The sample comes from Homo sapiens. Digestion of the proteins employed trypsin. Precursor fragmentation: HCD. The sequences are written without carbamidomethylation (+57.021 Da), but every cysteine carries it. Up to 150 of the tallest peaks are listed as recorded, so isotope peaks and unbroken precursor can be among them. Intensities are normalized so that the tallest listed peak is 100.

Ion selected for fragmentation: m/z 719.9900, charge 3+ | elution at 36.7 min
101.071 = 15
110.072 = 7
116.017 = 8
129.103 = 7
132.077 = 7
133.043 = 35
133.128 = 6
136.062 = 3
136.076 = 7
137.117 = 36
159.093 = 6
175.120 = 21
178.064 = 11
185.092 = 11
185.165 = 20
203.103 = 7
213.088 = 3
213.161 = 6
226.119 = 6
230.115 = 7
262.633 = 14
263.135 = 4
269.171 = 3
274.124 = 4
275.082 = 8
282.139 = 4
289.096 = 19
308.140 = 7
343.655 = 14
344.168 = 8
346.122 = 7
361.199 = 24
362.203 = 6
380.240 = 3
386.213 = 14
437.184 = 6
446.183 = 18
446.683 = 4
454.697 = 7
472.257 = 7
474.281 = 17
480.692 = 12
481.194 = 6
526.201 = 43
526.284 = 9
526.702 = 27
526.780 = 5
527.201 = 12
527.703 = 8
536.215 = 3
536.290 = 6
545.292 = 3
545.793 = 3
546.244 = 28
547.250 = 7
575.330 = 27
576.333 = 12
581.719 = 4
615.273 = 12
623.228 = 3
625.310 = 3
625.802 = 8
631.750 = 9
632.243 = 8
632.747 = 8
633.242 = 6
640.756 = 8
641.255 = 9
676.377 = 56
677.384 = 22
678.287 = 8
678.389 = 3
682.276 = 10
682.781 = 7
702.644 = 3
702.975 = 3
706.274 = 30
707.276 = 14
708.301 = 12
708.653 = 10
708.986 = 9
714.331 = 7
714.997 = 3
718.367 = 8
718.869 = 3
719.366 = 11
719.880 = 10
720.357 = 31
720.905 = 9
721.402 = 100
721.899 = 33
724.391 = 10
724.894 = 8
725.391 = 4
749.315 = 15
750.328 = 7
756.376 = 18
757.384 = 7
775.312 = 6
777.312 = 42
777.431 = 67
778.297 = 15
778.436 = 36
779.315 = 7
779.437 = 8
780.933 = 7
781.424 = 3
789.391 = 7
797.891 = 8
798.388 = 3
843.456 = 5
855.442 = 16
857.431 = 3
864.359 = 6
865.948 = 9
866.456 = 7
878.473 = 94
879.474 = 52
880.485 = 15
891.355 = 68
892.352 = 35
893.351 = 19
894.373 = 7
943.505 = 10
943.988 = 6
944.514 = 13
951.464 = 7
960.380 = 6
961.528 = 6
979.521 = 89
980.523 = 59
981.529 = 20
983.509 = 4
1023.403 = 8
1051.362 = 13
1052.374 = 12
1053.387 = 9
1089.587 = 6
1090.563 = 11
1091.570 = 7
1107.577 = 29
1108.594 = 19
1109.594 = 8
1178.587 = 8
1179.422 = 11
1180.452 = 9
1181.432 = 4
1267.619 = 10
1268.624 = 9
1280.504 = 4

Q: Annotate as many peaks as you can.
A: 175.120 -> y_1 +R, 361.199 -> y_2 +W, 474.281 -> y_3 +L, 575.330 -> y_4 +T, 676.377 -> y_5 +T, 777.431 -> y_6 +T, 878.473 -> y_7 +T, 979.521 -> y_8 +T, 1107.577 -> y_9 +Q, 1267.619 -> y_10 +C, 386.213 -> b_4, 546.244 -> b_5 +C, 706.274 -> b_6 +C, 777.312 -> b_7 +A, 891.355 -> b_8 +N, 446.183 -> b_8 2+, 526.201 -> b_9 2+ +C, 1280.504 -> b_11 +QT, 640.756 -> b_11 2+, 344.168 -> y_2-NH3, 1090.563 -> y_9-NH3, 545.292 -> y_9-H2O 2+, 625.310 -> y_10-H2O 2+, 625.802 -> y_10-NH3 2+, 581.719 -> b_10-NH3 2+, 631.750 -> b_11-H2O 2+, 632.243 -> b_11-NH3 2+, 682.276 -> b_12-H2O 2+, 749.315 -> a_7, 185.092 -> int. TT-H2O, 203.103 -> int. TT, 230.115 -> int. QT, 275.082 -> int. NC, 289.096 -> int. CQ, 101.071 -> immonium Q, 133.043 -> immonium C(cam), 159.093 -> immonium W, 362.203 -> y_2 M+1, 446.683 -> b_8 2+ M+1, 526.702 -> b_9 2+ M+1, 527.201 -> b_9 2+ M+2, 527.703 -> b_9 2+ M+3, 545.793 -> y_9-H2O 2+ M+1, 547.250 -> b_5 M+1, 576.333 -> y_4 M+1, 632.747 -> b_11-NH3 2+ M+1, 641.255 -> b_11 2+ M+1, 677.384 -> y_5 M+1, 678.389 -> y_5 M+2, 682.781 -> b_12-H2O 2+ M+1, 707.276 -> b_6 M+1, 778.436 -> y_6 M+1, 779.437 -> y_6 M+2, 879.474 -> y_7 M+1, 880.485 -> y_7 M+2, 892.352 -> b_8 M+1, 893.351 -> b_8 M+2, 980.523 -> y_8 M+1, 981.529 -> y_8 M+2, 1091.570 -> y_9-NH3 M+1, 1268.624 -> y_10 M+1

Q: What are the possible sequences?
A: RAGTCCANCQTTTTTLWR
Match probability: 99%

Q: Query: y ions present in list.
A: y1, y2, y3, y4, y5, y6, y7, y8, y9 and y10.

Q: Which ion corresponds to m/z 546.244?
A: The peak at m/z 546.244 is the ion b_5, which here means the first 5 residues (RAGTC), charge 1+.

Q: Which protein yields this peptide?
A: Endothelial transcription factor GATA-2 (GATA2, P23769), residues 344 to 361.

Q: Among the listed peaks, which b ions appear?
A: b4, b5, b6, b7, b8, b9 and b11.